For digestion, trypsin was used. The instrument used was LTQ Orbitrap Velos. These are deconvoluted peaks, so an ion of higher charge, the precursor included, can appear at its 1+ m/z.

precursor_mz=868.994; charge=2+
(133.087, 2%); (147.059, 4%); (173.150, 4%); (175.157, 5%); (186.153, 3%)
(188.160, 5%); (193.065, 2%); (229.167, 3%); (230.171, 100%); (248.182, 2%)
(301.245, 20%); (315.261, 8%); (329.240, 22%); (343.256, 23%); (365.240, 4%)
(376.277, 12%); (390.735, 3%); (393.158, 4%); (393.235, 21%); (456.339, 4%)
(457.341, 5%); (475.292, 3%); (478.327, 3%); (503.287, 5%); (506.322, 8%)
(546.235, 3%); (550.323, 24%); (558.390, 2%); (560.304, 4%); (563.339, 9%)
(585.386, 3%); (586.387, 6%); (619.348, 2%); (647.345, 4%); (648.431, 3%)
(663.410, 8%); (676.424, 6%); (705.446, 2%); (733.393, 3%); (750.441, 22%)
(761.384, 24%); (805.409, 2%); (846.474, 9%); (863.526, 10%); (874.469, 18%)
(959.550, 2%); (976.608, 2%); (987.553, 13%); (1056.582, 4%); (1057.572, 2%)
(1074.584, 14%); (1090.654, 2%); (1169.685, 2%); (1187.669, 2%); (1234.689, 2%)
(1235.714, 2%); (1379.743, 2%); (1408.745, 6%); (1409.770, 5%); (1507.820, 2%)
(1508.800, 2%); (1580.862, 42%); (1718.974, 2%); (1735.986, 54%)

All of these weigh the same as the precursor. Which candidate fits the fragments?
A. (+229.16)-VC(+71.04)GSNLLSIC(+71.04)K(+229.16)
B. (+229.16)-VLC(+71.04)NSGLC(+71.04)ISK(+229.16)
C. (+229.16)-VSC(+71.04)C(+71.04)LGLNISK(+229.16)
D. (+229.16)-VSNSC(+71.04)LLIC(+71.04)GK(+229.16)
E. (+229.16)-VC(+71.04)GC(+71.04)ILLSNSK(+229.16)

A, peptide (+229.16)-VC(+71.04)GSNLLSIC(+71.04)K(+229.16). b and y ions that find a matching peak: 17 for A, 7 for B, 3 for C, 3 for D and 6 for E.

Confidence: 0.99
Annotation:
230.171,cleaved tag
301.245,a1
329.240,b1
376.277,y1
475.292,a2
503.287,b2
550.323,y2
560.304,b3
619.348,a4
647.345,b4
663.410,y3
733.393,a5
750.441,y4
761.384,b5
846.474,a6
863.526,y5
874.469,b6
976.608,y6
987.553,b7
1056.582,b8-H2O
1074.584,b8
1090.654,y7
1187.669,b9
1408.745,y10